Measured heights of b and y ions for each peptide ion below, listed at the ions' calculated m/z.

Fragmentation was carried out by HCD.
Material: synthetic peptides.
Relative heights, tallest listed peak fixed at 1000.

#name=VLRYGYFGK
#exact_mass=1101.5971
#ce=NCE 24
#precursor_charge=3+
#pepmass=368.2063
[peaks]
147.11;49 "y1"
176.10;6 "y3++"
185.13;3 "b3++"
204.13;95 "y2"
213.16;9 "b2"
257.64;3 "y4++"
266.67;1 "b4++"
295.18;3 "b5++"
351.20;75 "y3"
369.26;10 "b3"
376.71;1 "b6++"
445.73;205 "y7++"
502.27;1000 "y8++"
514.27;16 "y4"
532.32;1 "b4"
571.29;15 "y5"
589.35;38 "b5"
734.35;21 "y6"
752.41;25 "b6"
890.45;1 "y7"
END

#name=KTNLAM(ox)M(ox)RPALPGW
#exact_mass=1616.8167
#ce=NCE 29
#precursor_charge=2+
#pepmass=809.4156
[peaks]
205.10;90 "y1"
230.15;68 "b2"
262.12;119 "y2"
344.19;31 "b3"
359.17;1000 "y3"
457.28;65 "b4"
472.24;86 "y8++"
472.26;86 "y4"
528.31;71 "b5"
573.79;36 "b10++"
630.33;286 "b11++"
640.35;65 "y6"
678.86;41 "b12++"
694.84;15 "y12++"
707.37;78 "b13++"
796.45;66 "y7"
943.48;49 "y8"
978.49;38 "b8"
1090.52;78 "y9"
1161.55;123 "y10"
1259.66;173 "b11"
1274.64;23 "y11"
1388.68;55 "y12"
1489.73;20 "y13"
END

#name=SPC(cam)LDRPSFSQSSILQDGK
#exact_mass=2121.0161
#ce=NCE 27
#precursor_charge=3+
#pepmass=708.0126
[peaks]
147.11;65 "y1"
185.09;221 "b2"
204.13;279 "y2"
319.16;203 "y3"
345.12;151 "b3"
365.17;39 "b6++"
447.22;186 "y4"
457.21;17 "b8++"
458.21;57 "b4"
488.26;40 "y9++"
530.75;106 "b9++"
531.77;21 "y10++"
560.30;390 "y5"
573.23;36 "b5"
574.26;121 "b10++"
638.29;163 "b11++"
673.39;142 "y6"
681.81;120 "b12++"
697.35;63 "y13++"
725.33;38 "b13++"
729.33;157 "b6"
760.42;319 "y7"
775.40;173 "y14++"
781.87;31 "b14++"
832.92;509 "y15++"
838.41;27 "b15++"
847.45;592 "y8"
889.46;598 "y16++"
913.42;68 "b8"
959.95;23 "b17++"
969.47;1000 "y17++"
975.51;110 "y9"
1018.00;52 "y18++"
1060.49;120 "b9"
1062.54;113 "y10"
1147.52;108 "b10"
1275.58;53 "b11"
1393.70;25 "y13"
1449.64;21 "b13"
END

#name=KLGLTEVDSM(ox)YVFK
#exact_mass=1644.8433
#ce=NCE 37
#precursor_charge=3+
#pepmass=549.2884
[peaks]
147.11;383 "y1"
197.13;35 "y3++"
242.19;66 "b2"
294.18;830 "y2"
299.21;83 "b3"
321.69;17 "b6++"
393.25;246 "y3"
395.69;37 "y6++"
412.29;215 "b4"
513.34;205 "b5"
556.31;369 "y4"
642.38;1000 "b6"
703.35;132 "y5"
741.45;139 "b7"
790.38;328 "y6"
856.48;130 "b8"
905.41;445 "y7"
943.51;45 "b9"
1004.48;83 "y8"
1090.54;49 "b10"
END

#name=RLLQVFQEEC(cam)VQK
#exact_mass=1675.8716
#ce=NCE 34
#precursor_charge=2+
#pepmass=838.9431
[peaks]
147.11;418 "y1"
270.19;97 "b2"
275.17;331 "y2"
374.24;171 "y3"
379.24;113 "b6++"
383.28;147 "b3"
443.27;121 "b7++"
507.79;170 "b8++"
511.34;399 "b4"
534.27;221 "y4"
572.31;68 "b9++"
610.40;740 "b5"
652.33;19 "b10++"
663.31;84 "y5"
757.47;738 "b6"
792.36;67 "y6"
885.53;639 "b7"
920.41;21 "y7"
1014.57;592 "b8"
1067.48;69 "y8"
1143.62;1000 "b9"
1166.55;29 "y9"
1303.65;620 "b10"
1402.71;372 "b11"
1530.77;185 "b12"
END